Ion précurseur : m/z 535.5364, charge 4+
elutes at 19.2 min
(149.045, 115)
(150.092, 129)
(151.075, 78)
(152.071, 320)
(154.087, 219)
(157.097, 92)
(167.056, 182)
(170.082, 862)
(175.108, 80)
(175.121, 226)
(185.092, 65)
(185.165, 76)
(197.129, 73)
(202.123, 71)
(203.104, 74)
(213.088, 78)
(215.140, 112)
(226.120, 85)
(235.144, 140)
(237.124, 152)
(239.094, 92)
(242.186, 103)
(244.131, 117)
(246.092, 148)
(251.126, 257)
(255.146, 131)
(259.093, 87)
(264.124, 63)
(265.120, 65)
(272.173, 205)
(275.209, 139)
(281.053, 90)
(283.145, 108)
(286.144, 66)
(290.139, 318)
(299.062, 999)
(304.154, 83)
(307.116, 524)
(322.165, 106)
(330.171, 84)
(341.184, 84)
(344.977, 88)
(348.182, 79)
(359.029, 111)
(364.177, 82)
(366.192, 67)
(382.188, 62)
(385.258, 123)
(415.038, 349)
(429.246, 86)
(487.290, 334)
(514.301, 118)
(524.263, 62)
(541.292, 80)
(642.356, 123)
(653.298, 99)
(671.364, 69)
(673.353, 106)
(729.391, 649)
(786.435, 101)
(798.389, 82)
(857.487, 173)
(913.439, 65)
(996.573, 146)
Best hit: GAQQRQELEELKSQEIPR
ID confidence: near certain
Mods: none
Chemical formula: C89H151N29O32
Calculated mass: 2138.1080 Da
Error: +4.0 ppm
Matched intensity: 20%
Backbone bonds with an ion: 9 of 17
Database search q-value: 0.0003
Protein's organism: Nitrospira moscoviensis
Neutral mass: 2138.116 Da
Order not fixed by the main ion series: G1-R5, Q6-E7, L8-L11
Assignments:
(149.045, 115) "unassigned"
(150.092, 129) "unassigned"
(151.075, 78) "unassigned"
(152.071, 320) "unassigned"
(154.087, 219) "unassigned"
(157.097, 92) "unassigned"
(167.056, 182) "unassigned"
(170.082, 862) "unassigned"
(175.108, 80) "unassigned"
(175.121, 226) "y_1"
(185.092, 65) "unassigned"
(185.165, 76) "unassigned"
(197.129, 73) "unassigned"
(202.123, 71) "unassigned"
(203.104, 74) "unassigned"
(213.088, 78) "unassigned"
(215.140, 112) "unassigned"
(226.120, 85) "unassigned"
(235.144, 140) "unassigned"
(237.124, 152) "unassigned"
(239.094, 92) "unassigned"
(242.186, 103) "unassigned"
(244.131, 117) "unassigned"
(246.092, 148) "unassigned"
(251.126, 257) "unassigned"
(255.146, 131) "y_2-NH3"
(259.093, 87) "unassigned"
(264.124, 63) "unassigned"
(265.120, 65) "unassigned"
(272.173, 205) "y_2"
(275.209, 139) "unassigned"
(281.053, 90) "unassigned"
(283.145, 108) "unassigned"
(286.144, 66) "unassigned"
(290.139, 318) "unassigned"
(299.062, 999) "unassigned"
(304.154, 83) "unassigned"
(307.116, 524) "unassigned"
(322.165, 106) "unassigned"
(330.171, 84) "unassigned"
(341.184, 84) "unassigned"
(344.977, 88) "unassigned"
(348.182, 79) "unassigned"
(359.029, 111) "unassigned"
(364.177, 82) "unassigned"
(366.192, 67) "unassigned"
(382.188, 62) "unassigned"
(385.258, 123) "y_3"
(415.038, 349) "unassigned"
(429.246, 86) "y_7²⁺"
(487.290, 334) "unassigned"
(514.301, 118) "y_4"
(524.263, 62) "b_5-NH3"
(541.292, 80) "b_5"
(642.356, 123) "y_5"
(653.298, 99) "unassigned"
(671.364, 69) "unassigned"
(673.353, 106) "unassigned"
(729.391, 649) "y_6"
(786.435, 101) "unassigned"
(798.389, 82) "b_7"
(857.487, 173) "y_7"
(913.439, 65) "unassigned"
(996.573, 146) "unassigned"
Probably co-isolated: TTMNYPIIADPDKK (3+), giving b_2 203.104, y_2 275.209, y_4 487.290, y_6 673.353, y_7 786.435, y_9 996.573

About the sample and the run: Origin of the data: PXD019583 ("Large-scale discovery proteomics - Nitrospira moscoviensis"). Sampled organism(s): Nitrospira moscoviensis. Recorded for this sample: strain: M-1; genome: NZ_CP011801.1; material: cells; medium: NOB mineral salts medium with nitrite; setting: membrane bioreactor, steady state; extract: membrane protein fraction (DDM solubilised). Digestion of the proteins employed trypsin. Run on Q Exactive.